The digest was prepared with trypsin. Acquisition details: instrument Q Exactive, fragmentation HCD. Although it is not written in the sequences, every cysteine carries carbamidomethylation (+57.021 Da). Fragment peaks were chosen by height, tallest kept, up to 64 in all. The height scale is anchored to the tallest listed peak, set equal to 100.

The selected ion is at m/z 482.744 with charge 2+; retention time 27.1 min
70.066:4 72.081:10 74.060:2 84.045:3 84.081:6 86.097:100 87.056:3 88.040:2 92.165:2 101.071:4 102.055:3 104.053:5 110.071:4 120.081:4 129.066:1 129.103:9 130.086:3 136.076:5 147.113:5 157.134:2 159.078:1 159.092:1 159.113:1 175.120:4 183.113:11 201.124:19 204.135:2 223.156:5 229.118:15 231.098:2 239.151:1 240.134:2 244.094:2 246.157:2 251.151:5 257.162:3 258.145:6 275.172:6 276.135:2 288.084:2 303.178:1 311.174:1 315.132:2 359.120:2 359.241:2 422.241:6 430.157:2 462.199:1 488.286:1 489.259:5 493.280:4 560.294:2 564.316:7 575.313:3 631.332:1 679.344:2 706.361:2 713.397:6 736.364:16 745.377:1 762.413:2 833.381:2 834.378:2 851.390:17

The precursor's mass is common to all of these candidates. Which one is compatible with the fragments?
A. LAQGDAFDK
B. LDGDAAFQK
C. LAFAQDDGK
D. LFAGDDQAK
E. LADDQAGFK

Result: B, LDGDAAFQK. Count the b and y ions that match: 2 for A, 9 for B, 3 for C, 2 for D and 3 for E.

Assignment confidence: 99%
Marked peaks: Q-NH3 immonium 84.045; K-NH3 immonium 84.081; L/I immonium 86.097; D immonium 88.040; Q immonium 101.071; F immonium 120.081; y1-H2O 129.103; y1-NH3 130.086; y1 147.113; a2 201.124; b2 229.118; internal GDA 244.094; y2-H2O 257.162; a3 258.145; y2 275.172; internal FQ 276.135; internal DGD 288.084; internal GDAA 315.132; internal DGDA 359.120; y3 422.241; y4 493.280; y5 564.316; y6 679.344; y7 736.364; y8-H2O 833.381; y8-H2O iso1 834.378; y8 851.390